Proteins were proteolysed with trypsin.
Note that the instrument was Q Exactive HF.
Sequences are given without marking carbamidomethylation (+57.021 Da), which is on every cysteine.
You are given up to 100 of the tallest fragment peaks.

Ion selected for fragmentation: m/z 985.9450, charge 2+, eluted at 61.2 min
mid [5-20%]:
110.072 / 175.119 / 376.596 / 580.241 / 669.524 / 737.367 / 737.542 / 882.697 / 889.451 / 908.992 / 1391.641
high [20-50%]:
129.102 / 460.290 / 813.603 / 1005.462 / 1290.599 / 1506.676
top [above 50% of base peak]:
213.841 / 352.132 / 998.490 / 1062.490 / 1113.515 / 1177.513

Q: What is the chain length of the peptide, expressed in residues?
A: Residue count: 18.

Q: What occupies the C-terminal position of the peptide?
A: Arginine, symbol R.

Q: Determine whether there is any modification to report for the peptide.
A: Affirmative: oxidation on M3 and oxidation on M12.

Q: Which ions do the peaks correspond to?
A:
y(1) +R 175.119
y(4) +TAL 460.290
y(9) 1005.462
y(10) +G 1062.490
y(11) +D 1177.513
y(12) +I 1290.599
y(13) +T 1391.641
y(14) +D 1506.676
b(3) +FGM[Oxidation] 352.132
b(5) +LD 580.241
y(10)-64 998.490
y(11)-64 1113.515

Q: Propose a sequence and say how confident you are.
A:
- FGM[Oxidation]LDTIDGPGM[Oxidation]EDTALR, firm

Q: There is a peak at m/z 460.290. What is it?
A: m/z 460.290 is assigned as y(4), that is, the last 4 residues (TALR), charge 1+.